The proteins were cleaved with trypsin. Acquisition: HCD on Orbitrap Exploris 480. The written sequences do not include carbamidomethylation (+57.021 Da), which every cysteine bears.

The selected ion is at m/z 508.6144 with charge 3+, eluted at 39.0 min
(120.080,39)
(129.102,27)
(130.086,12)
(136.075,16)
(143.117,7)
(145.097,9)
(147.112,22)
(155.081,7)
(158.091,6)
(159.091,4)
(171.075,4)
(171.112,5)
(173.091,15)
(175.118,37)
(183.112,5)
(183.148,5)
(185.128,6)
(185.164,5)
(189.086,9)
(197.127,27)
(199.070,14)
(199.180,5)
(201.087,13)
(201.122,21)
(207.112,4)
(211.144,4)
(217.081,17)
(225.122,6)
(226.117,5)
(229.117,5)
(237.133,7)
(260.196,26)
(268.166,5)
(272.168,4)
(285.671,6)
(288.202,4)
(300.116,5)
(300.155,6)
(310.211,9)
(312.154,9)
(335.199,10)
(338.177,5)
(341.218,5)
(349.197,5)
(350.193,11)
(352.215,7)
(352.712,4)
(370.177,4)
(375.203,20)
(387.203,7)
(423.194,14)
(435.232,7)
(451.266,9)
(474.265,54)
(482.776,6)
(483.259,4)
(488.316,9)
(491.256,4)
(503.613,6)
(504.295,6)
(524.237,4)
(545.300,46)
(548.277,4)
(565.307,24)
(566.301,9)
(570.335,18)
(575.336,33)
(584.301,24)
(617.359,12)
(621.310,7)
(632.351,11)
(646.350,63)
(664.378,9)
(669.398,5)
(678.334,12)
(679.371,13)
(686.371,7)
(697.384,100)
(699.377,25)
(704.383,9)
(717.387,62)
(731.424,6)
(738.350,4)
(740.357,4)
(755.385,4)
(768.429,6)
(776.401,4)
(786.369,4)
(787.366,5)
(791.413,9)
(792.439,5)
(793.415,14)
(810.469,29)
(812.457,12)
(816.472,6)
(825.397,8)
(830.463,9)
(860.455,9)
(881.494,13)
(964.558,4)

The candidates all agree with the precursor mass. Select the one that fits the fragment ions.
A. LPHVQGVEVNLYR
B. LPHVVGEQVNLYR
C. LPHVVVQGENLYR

Answer A: LPHVQGVEVNLYR. Matches among the b and y ions: 11 for A, 8 for B and 5 for C.

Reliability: 0.99
Fragment matches: y1 at 175.118, b5 at 575.336, y4 at 565.307, imm(Y) at 136.075, y6 at 793.415, b6 at 632.351, b8 at 860.455, y3 at 451.266, y5 at 664.378, y1-NH3 at 158.091, b7 at 731.424, y2 at 338.177, a2 at 183.148, y4-NH3 at 548.277, y6-NH3 at 776.401, b2 at 211.144